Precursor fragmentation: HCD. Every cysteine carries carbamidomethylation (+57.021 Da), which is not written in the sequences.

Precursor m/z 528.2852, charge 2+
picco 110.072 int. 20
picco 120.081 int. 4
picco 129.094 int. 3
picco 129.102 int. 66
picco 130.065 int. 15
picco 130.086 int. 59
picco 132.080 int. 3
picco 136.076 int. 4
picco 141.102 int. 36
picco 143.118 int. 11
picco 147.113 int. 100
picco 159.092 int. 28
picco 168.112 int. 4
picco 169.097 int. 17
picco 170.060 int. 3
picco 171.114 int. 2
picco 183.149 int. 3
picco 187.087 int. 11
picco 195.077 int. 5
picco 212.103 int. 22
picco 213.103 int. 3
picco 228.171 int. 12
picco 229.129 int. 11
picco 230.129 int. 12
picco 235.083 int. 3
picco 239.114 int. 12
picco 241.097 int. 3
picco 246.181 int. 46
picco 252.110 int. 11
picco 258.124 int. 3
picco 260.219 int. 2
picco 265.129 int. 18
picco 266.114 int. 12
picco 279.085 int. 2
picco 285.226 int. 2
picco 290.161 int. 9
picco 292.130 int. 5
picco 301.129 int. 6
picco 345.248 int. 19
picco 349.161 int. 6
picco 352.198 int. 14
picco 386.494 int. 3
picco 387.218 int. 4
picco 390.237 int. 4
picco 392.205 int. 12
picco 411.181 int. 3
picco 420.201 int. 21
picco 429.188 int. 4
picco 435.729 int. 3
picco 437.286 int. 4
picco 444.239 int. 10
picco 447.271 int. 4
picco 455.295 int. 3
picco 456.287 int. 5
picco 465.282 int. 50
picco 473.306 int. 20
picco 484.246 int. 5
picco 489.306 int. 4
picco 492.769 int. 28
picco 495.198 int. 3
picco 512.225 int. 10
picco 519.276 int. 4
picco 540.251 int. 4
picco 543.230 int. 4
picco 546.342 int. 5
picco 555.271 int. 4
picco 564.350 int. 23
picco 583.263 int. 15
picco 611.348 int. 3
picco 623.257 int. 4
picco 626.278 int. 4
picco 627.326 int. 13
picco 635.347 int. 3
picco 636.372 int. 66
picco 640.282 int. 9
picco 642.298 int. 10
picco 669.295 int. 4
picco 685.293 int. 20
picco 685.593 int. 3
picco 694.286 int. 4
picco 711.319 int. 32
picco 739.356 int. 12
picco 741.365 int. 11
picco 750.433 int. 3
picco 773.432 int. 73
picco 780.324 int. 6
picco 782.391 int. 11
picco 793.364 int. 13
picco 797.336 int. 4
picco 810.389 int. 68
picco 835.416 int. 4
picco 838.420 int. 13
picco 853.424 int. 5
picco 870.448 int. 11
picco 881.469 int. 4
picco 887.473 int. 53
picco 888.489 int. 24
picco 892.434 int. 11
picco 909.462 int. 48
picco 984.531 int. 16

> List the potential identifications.
APNHYQVVK
Probability correct: 99%
Lower-ranked matches: -

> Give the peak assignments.
immonium H (110.07), y1-H2O (129.10), y1-NH3 (130.09), immonium Y (136.08), a2 (141.10), y1 (147.11), b2 (169.10), int(PN) (212.10), y2-H2O (228.17), y2 (246.18), int(NH) (252.11), b3-H2O (265.13), b3-NH3 (266.11), b5²⁺ (292.13), int(HY) (301.13), y3 (345.25), int(PNH) (349.16), y6²⁺ (387.22), a4 (392.21), b4 (420.20), int(HYQ) (429.19), y7-NH3²⁺ (435.73), y7²⁺ (444.24), y4-H2O (455.30), y4-NH3 (456.29), y4 (473.31), y8-NH3²⁺ (484.25), y8²⁺ (492.77), int(PNHY) (512.23), precursor-H2O²⁺ (519.28), int(NHYQ) (543.23), a5 (555.27), b5 (583.26), y5 (636.37), int(PNHYQ) (640.28), b6-NH3 (694.29), b6 (711.32), int(PNHYQV) (739.36), y6 (773.43), a7 (782.39), b7-NH3 (793.36), b7 (810.39), y7-NH3 (870.45), y7 (887.47), b8-NH3 (892.43), b8 (909.46), y8 (984.53)

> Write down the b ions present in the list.
b2, b4, b5, b6, b7 and b8.

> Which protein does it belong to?
Solute carrier family 15 member 1 (SLC15A1, P46059), residues 466 to 474.